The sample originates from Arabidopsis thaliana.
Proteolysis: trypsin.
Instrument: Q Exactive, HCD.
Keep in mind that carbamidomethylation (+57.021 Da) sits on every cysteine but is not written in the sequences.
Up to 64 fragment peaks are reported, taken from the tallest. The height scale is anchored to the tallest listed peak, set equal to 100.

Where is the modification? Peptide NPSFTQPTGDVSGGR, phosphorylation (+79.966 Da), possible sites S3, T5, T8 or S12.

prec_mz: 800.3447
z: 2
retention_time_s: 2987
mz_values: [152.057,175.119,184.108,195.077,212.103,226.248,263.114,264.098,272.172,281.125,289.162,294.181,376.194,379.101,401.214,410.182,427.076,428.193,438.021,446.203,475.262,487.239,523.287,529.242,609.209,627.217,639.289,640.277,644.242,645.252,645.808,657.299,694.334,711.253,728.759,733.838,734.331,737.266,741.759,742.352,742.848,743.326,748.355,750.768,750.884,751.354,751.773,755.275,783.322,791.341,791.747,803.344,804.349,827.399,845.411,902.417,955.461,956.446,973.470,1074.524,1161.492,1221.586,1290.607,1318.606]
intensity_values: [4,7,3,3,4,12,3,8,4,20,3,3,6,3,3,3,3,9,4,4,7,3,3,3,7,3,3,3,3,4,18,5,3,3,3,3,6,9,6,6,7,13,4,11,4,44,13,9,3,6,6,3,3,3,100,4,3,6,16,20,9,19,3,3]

The modification must be on S3, not on T5, to fit b3 at 379.101, y11 at 1074.524 and y12 at 1221.586. Evidence: y9 at 845.411, y11 at 1074.524 and y12 at 1221.586. Fits S3. Does not fit T8. A fit to y9 at 845.411, y11 at 1074.524 and y12 at 1221.586 is obtained with S3 and not with S12. With the modification at S3, the peptide reads NPS(+79.97)FTQPTGDVSGGR.

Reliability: 0.99
Labelled peaks:
175.119 y1
184.108 a2
195.077 b2-NH3
212.103 b2
281.125 b3-H3PO4
289.162 y3
376.194 y4
379.101 b3
428.193 b4-H3PO4
475.262 y5
487.239 y10^2
529.242 b5-H3PO4
609.209 b5-H2O
627.217 b5
645.808 y13-H3PO4^2
657.299 b6-H3PO4
694.334 y14-H3PO4^2
737.266 b6-H2O
743.326 y14^2
748.355 y8
751.354 precursor-H3PO4^2
755.275 b6
791.341 precursor-H2O^2
827.399 y9-H2O
845.411 y9
955.461 y10-H2O
956.446 y10-NH3
973.470 y10
1074.524 y11
1221.586 y12
1290.607 y13-H3PO4